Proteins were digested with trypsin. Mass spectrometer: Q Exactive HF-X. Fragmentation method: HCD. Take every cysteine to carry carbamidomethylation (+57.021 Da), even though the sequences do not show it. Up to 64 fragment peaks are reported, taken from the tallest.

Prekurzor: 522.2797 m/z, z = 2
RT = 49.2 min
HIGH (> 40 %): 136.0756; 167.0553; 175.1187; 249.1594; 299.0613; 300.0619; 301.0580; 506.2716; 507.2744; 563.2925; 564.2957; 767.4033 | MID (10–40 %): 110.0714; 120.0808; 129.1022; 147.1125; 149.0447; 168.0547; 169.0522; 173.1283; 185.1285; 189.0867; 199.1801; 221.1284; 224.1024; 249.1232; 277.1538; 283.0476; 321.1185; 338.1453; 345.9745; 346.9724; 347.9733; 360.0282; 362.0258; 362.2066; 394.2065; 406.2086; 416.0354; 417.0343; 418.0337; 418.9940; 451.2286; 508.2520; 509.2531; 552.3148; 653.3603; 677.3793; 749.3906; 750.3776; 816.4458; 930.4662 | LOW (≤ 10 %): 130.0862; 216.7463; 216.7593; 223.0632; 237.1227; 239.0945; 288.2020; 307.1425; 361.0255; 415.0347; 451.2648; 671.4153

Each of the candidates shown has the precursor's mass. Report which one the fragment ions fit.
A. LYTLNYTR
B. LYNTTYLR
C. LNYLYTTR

Candidate B.

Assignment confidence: 0.99
Marked peaks: 136.0756 imm(Y) | 175.1187 y1 | 249.1594 a2 | 277.1538 b2 | 288.2020 y2 | 451.2648 y3 | 552.3148 y4 | 653.3603 y5 | 749.3906 y6-H2O | 750.3776 y6-NH3 | 767.4033 y6 | 930.4662 y7